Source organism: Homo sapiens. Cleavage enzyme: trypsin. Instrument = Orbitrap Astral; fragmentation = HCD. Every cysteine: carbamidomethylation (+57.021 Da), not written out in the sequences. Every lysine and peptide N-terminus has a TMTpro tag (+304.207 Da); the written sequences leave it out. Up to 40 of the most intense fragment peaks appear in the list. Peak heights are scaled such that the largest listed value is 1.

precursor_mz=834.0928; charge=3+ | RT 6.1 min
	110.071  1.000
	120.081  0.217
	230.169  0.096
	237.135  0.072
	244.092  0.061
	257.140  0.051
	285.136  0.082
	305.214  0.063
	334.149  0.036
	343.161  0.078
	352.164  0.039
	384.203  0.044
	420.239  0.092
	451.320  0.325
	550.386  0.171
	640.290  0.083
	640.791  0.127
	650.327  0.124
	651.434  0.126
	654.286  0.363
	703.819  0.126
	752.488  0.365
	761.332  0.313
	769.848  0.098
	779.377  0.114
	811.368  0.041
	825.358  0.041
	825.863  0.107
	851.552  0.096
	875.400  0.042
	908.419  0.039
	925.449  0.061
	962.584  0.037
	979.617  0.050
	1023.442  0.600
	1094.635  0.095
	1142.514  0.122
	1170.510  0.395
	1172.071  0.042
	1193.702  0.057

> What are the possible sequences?
DTEEEDFHVDQVTTVK (prob. 99%)

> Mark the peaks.
451.320 = y1, 550.386 = y2, 651.434 = y3, 752.488 = y4, 851.552 = y5, 979.617 = y6, 1094.635 = y7, 1193.702 = y8, 420.239 = b1, 650.327 = b3, 779.377 = b4, 908.419 = b5, 1023.442 = b6, 1170.510 = b7, 654.286 = b8++, 703.819 = b9++, 761.332 = b10++, 825.358 = b11++, 962.584 = y6-NH3, 1142.514 = a7, 237.135 = int(HV), 244.092 = int(DQ), 257.140 = int(FH-CO), 285.136 = int(FH), 343.161 = int(VDQ), 384.203 = int(FHV), 110.071 = Imm-H, 120.081 = Imm-F, 305.214 = tag ion

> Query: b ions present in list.
b1, b3, b4, b5, b6, b7, b8, b9, b10 and b11.

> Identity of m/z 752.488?
m/z 752.488, ion y4, the last 4 residues (TTVK), charge 1+.

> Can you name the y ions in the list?
y1, y2, y3, y4, y5, y6, y7 and y8.